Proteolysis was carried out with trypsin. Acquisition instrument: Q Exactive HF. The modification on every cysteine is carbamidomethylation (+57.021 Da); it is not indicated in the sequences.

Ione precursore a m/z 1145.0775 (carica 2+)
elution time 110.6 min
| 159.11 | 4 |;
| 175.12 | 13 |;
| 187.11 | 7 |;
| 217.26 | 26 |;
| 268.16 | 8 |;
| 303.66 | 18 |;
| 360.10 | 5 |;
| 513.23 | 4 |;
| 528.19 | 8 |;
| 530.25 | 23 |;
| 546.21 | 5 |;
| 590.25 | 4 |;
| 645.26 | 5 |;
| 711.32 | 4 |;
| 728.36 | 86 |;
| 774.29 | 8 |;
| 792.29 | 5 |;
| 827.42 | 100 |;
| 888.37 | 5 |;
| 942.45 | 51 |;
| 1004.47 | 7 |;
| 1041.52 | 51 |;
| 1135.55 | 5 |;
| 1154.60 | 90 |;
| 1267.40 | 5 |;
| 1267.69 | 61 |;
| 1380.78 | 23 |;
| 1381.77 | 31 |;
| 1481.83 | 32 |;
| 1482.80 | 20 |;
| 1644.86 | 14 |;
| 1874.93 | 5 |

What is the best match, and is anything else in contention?
VSVEDDYTLIIVDVPTPEER
How sure: 99%

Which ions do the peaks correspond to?
159.11	a_2
175.12	y_1
187.11	b_2
268.16	b_3-H2O
360.10	internal EDD
513.23	y_4-NH3
711.32	y_6-NH3
728.36	y_6
827.42	y_7
942.45	y_8
1041.52	y_9
1135.55	b_10
1154.60	y_10
1267.69	y_11
1380.78	y_12
1381.77	y_12 M+1
1874.93	y_16